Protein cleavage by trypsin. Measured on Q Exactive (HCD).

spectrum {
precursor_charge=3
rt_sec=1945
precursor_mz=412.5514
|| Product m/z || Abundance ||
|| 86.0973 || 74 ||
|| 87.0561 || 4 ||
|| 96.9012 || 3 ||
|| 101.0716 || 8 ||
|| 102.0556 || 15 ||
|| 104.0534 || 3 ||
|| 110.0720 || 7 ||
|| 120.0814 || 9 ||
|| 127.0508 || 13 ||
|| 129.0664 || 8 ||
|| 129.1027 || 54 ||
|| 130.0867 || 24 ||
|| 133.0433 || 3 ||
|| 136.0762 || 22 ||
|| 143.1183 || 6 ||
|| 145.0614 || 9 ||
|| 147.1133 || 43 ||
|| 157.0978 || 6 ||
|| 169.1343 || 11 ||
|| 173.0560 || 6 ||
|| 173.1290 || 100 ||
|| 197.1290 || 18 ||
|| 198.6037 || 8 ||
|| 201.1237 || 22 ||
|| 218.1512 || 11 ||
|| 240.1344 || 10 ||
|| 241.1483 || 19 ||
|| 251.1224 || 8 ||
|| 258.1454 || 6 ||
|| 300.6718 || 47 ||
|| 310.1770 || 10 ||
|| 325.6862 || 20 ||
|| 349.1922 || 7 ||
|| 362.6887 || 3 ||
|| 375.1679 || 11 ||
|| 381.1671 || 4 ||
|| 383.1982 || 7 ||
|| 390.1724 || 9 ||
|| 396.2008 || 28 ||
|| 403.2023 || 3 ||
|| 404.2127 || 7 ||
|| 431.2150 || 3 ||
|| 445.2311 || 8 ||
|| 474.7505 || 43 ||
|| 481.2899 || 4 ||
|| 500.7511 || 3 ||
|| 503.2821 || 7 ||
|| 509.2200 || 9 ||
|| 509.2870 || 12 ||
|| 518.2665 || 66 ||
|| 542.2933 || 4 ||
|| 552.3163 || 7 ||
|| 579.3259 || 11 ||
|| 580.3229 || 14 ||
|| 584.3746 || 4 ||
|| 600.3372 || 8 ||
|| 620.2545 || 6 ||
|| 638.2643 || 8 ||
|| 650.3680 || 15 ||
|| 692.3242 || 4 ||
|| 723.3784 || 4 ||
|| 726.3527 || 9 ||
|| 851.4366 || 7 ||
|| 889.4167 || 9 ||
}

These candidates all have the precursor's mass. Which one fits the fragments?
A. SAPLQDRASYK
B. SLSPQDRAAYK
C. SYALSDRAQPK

B

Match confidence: high
Identified fragments:
173.13 → a2
86.10 → Imm-L/I
518.27 → y9++
129.10 → y1-H2O
147.11 → y1
474.75 → y8++
130.09 → y1-NH3
201.12 → b2
136.08 → Imm-Y
310.18 → y2
101.07 → Imm-Q
851.44 → y7
723.38 → y6